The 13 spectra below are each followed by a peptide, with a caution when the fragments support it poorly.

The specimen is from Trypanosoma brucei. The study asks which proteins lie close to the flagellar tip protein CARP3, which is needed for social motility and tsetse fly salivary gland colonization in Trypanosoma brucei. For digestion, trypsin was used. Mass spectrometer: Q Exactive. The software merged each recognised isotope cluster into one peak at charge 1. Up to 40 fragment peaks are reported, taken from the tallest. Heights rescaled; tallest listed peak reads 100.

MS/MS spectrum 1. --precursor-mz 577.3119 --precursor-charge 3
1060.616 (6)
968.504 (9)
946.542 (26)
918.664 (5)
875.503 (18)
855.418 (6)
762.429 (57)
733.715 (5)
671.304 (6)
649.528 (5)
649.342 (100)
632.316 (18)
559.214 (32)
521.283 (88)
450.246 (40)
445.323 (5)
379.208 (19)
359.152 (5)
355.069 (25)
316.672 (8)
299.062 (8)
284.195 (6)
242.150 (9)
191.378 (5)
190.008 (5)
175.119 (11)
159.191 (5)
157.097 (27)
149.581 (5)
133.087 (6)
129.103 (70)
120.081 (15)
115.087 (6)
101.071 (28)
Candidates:
#1 GVQGN[Deamidated]DVIALLQAAFGR: 0.65
#2 GVQ[Deamidated]GNDVIALLQAAFGR: 0.30
Matched peaks (first sequence):
ion	m/z
imm(Q)	101.071
imm(F)	120.081
a2	129.103
b2	157.097
y1	175.119
int. LQ	242.150
int. VIA	284.195
y3	379.208
y4	450.246
y5	521.283
y6-NH3	632.316
y6	649.342
b7	671.304
y7	762.429
b9	855.418
y8	875.503
y9	946.542
b10	968.504

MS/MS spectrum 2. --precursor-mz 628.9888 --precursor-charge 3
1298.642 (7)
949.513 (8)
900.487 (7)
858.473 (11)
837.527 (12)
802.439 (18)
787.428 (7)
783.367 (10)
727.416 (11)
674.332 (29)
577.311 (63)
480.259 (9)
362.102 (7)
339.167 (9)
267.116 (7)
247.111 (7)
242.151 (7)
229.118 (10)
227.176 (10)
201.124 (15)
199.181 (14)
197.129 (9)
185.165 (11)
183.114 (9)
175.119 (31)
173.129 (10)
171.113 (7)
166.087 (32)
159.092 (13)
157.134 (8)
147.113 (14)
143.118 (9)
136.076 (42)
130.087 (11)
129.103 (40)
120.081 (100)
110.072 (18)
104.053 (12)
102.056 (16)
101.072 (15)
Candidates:
#1 VM[Oxidation]QLVSDFFGGK[Carbamidomethyl]ELNK: 0.35
Matched peaks:
ion	m/z
imm(Q)	101.072
imm(E)	102.056
imm(M)	104.053
imm(F)	120.081
y1-H2O	129.103
y1-NH3	130.087
y1	147.113
b2-CH4SO	183.114
b2	247.111
y6-H2O	727.416
y7	802.439
y8	949.513
y11	1298.642

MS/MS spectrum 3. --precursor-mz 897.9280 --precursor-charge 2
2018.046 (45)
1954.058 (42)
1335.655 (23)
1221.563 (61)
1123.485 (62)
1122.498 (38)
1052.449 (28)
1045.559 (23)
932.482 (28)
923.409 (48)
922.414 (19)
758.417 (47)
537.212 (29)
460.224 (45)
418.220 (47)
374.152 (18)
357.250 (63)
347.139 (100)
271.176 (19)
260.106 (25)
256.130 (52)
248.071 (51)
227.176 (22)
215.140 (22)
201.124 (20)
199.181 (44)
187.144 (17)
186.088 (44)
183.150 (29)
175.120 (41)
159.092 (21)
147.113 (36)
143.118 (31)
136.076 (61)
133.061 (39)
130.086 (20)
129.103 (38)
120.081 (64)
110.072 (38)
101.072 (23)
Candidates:
#1 SC[Carbamidomethyl]VIIVAEGFGQ[Deamidated]DWGR: 0.90
Mods: carbamidomethylation on C2 and deamidation on Q12
Precursor error: +0.4 ppm
Matched peaks:
ion	m/z
imm(F)	120.081
imm(W)	159.092
y1	175.120
b2	248.071
b3	347.139
y3	418.220
b4	460.224
y8	923.409
y9	1052.449
y10	1123.485
y12	1335.655

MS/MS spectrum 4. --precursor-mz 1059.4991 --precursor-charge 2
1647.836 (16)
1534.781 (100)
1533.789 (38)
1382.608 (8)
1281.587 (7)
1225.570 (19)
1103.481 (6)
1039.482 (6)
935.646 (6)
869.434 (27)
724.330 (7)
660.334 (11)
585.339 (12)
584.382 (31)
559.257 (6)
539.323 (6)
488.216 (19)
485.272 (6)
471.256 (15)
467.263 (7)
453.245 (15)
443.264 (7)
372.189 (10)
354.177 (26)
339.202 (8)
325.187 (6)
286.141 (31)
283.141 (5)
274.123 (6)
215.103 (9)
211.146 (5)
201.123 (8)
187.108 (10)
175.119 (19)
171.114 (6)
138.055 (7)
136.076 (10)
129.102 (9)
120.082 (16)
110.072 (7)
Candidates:
#1 DVAMAALTNQFTMSVESM[Oxidation]R: 0.65
#2 DVAMAALTNQFTM[Oxidation]SVESMR: 0.05
Matched peaks (first sequence):
ion	m/z
imm(F)	120.082
y1	175.119
a2	187.108
b2	215.103
int. AMA	274.123
b3	286.141
b5	488.216
b6	559.257
y6-CH4SO	660.334
y6	724.330
b9-H2O	869.434
y9	1103.481
y11-CH4SO	1281.587

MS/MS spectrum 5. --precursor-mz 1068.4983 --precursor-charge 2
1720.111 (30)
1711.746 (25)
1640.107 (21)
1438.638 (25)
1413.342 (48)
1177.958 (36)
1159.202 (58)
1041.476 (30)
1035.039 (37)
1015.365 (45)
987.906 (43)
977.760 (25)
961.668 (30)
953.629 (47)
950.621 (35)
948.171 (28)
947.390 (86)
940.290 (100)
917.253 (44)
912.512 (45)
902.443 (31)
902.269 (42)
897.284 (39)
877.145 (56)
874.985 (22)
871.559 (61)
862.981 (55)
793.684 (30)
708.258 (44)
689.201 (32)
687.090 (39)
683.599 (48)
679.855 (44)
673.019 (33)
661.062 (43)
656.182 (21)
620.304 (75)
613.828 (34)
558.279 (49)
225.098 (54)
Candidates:
#1 SHSITTAGGQGTTTTN[Deamidated]GAETSR: 0.55
Matched peaks:
ion	m/z
b2	225.098
y6	620.304
y15	1438.638
y18	1711.746

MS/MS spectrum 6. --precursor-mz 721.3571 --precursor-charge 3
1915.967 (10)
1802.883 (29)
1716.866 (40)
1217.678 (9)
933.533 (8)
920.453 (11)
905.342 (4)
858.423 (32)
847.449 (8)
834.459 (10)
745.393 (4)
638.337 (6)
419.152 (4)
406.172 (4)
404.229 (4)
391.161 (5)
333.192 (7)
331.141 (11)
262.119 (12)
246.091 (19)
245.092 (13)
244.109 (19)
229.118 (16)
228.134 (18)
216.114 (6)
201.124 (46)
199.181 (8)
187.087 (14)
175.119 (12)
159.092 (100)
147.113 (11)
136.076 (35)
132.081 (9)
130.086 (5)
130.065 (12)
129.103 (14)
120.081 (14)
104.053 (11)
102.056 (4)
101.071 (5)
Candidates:
#1 MNLSPEVDLEEFVTRPER at M+1: 0.80
Matched peaks:
ion	m/z
imm(E)	102.056
imm(M)	104.053
imm(F)	120.081
y1	175.119
b2	246.091
y10++	638.337
y12++	745.393
y14++	858.423
b16-H2O++	920.453
y15	1802.883
y16	1915.967

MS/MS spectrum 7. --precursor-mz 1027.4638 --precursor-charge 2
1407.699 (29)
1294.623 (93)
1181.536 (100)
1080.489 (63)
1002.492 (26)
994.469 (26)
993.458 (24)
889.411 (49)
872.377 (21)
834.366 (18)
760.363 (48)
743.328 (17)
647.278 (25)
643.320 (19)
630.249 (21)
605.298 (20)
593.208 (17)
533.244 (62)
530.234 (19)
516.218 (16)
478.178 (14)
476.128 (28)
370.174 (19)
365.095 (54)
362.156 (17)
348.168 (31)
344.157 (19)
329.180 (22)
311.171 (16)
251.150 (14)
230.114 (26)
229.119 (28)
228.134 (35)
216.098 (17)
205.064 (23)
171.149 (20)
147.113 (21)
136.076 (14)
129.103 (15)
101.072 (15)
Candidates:
#1 VVPGTNYNLEIQC[Carbamidomethyl]GM[Oxidation]IDD: 0.30
Matched peaks:
ion	m/z
imm(Q)	101.072
imm(Y)	136.076
a2	171.149
y3	362.156

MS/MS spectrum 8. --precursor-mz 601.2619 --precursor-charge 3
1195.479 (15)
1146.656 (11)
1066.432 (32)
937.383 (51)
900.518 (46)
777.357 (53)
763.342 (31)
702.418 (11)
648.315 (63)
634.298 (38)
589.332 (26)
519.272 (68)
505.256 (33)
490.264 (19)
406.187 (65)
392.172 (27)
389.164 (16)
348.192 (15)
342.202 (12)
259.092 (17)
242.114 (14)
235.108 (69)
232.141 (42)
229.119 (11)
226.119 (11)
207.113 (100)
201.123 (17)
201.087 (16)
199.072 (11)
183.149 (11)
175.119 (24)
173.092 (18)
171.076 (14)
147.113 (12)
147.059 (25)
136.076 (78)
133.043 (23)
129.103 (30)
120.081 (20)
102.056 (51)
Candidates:
#1 AYISTAEEC[Carbamidomethyl]EELC[Propionamide]GR: 0.90
Mods: carbamidomethylation on C9 and propionamide on C13
Precursor error: -1.1 ppm
Matched peaks:
ion	m/z
imm(E)	102.056
imm(C(cam))	133.043
imm(Y)	136.076
int. TA	173.092
y1	175.119
int. AE	201.087
int. IS	201.123
a2	207.113
y2	232.141
b2	235.108
int. EE	259.092
b3	348.192
y3-NH3	389.164
y3	406.187
y4	519.272
y5	648.315
y6	777.357
y7	937.383
y8	1066.432
y9	1195.479

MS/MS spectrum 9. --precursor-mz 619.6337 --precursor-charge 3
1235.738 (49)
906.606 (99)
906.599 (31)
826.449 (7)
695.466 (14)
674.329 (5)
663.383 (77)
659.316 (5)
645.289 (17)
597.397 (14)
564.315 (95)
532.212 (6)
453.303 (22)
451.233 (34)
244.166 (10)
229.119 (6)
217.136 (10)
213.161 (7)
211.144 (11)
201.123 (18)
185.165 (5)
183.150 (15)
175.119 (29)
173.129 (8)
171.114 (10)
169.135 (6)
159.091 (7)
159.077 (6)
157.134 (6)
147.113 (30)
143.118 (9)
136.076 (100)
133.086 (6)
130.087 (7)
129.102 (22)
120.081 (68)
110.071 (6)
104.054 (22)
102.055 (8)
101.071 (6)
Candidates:
#1 N[Deamidated]GMLDIGTNNYVLFER: 0.85
Mods: deamidation on N1
Precursor error: +1.0 ppm
Matched peaks:
ion	m/z
imm(E)	102.055
imm(M)	104.054
imm(F)	120.081
imm(Y)	136.076
int. IG-CO	143.118
int. GT	159.077
int. IG	171.114
y1	175.119
int. VL-CO	185.165
int. LD-CO	201.123
int. VL	213.161
int. LD	229.119
y3	451.233
b5	532.212
y4	564.315
b6	645.289
y5	663.383
y6	826.449

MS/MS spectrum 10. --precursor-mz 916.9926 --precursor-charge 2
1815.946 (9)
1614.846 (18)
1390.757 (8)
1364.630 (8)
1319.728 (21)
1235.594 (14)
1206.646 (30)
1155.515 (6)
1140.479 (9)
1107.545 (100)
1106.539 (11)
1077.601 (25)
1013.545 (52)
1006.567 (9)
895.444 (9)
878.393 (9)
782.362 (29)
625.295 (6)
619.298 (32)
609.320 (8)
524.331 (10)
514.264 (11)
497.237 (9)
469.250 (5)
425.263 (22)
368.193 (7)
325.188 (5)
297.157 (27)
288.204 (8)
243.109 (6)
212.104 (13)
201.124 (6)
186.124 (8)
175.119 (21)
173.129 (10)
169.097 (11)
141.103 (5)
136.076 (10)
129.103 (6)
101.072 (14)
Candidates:
#1 TVQNALEAQK[Biotin]VHIR: 0.90
Mods: biotinylation on K10
Precursor error: -1.1 ppm
Matched peaks:
ion	m/z
imm(Q)	101.072
a2	173.129
y1	175.119
b2	201.124
y2	288.204
y3	425.263
b5-NH3	497.237
b5	514.264
y4	524.331
y6	1006.567
y7	1077.601
y8	1206.646
y9	1319.728
y10	1390.757
y12-H2O	1614.846

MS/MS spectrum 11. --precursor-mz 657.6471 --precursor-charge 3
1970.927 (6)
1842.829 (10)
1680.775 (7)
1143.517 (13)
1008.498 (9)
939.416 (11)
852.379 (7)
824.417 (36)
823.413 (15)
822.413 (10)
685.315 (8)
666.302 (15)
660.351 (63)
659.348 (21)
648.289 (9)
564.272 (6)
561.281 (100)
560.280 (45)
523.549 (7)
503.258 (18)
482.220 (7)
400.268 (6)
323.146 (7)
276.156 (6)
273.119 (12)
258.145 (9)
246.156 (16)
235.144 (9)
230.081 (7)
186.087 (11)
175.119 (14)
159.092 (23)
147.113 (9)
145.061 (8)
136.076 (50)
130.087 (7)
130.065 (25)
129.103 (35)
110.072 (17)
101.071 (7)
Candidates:
#1 KYFSGHENEQW[Trp->Kynurenin]TAIEK: 0.35
Matched peaks:
ion	m/z
imm(Q)	101.071
imm(H)	110.072
y1-H2O	129.103
y1-NH3	130.087
imm(Y)	136.076
y1	147.113
imm(W)	159.092
y2-H2O	258.145
y2	276.156
b8++	482.220
y8	1008.498
y15	1842.829
precursor	1970.927

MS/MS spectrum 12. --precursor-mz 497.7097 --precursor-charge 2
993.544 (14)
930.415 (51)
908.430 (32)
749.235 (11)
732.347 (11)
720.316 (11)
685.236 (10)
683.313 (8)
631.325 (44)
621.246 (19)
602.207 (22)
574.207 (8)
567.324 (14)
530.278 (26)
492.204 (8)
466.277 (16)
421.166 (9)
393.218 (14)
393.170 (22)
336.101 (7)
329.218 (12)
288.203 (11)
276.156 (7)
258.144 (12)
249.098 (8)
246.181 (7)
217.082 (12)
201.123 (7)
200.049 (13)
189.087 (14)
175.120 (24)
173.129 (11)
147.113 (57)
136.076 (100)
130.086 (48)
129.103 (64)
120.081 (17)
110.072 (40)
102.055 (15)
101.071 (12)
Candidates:
#1 C[Pyro-carbamidomethyl]GYTHM[Oxidation]VK: 0.70
Matched peaks:
ion	m/z
imm(H)	110.072
y1-H2O	129.103
y1-NH3	130.086
imm(Y)	136.076
y1	147.113
y2	246.181
y3-CH4SO	329.218
a3	336.101
y3	393.218
y4-CH4SO	466.277
y4	530.278
y5-CH4SO	567.324
a5	574.207
b5	602.207
y5	631.325
b6	749.235

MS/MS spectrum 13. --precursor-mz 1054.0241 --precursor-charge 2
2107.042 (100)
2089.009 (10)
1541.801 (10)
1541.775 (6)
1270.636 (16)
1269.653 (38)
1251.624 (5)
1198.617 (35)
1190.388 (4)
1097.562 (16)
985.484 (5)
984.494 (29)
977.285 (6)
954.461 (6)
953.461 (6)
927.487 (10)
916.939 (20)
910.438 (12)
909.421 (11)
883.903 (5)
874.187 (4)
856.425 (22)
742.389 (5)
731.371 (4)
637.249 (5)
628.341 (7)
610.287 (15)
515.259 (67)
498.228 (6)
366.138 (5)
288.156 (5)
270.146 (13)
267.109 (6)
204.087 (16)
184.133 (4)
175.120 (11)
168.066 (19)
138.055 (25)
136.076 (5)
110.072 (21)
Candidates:
#1 SSIYDSK[Carbamidomethyl]ATLQNNLPNER: 0.75
Matched peaks:
ion	m/z
imm(Y)	136.076
y1	175.120
b3-H2O	270.146
b3	288.156
y4-NH3	498.228
y4	515.259
y5	628.341
y6	742.389
y7	856.425
b8	909.421
y15++	910.438
y8	984.494
y9	1097.562
y10	1198.617
b11	1251.624
y11	1269.653
y13	1541.801
precursor	2107.042